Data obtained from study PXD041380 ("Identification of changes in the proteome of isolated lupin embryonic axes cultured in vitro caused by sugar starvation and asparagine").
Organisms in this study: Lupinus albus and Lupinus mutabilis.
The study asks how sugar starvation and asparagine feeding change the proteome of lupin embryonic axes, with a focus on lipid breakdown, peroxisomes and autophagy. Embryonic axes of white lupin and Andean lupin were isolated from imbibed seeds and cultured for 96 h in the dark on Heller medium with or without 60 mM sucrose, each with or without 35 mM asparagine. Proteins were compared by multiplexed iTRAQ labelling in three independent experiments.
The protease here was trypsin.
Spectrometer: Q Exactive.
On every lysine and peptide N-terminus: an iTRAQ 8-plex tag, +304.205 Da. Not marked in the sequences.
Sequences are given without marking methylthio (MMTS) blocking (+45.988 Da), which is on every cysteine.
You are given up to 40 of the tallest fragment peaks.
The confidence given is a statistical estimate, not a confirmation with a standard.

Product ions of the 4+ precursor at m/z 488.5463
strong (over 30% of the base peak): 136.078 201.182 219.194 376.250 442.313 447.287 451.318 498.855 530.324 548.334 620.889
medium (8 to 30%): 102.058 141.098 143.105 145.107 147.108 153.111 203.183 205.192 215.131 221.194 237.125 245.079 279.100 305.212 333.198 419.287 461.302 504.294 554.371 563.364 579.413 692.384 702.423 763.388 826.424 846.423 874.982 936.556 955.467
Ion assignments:
- 136.08: immonium Y
- 442.31: y2^2
- 376.25: b1
- 451.32: y1
- 447.29: b2
- 620.89: y5^2
- 548.33: b3
- 530.32: b3-H2O
- 498.86: y3^2
- 826.42: b5
- 305.21: intact tag
- 955.47: b6
- 245.08: internal-DE
- 702.42: y6^2
- 279.10: internal-YD
- 554.37: y4-H2O^2
Best hit: AATYDEIKK - secure
Mass error: +0.4 ppm | Share of listed intensity explained: 61% | Backbone bonds with an ion: 8 of 8 | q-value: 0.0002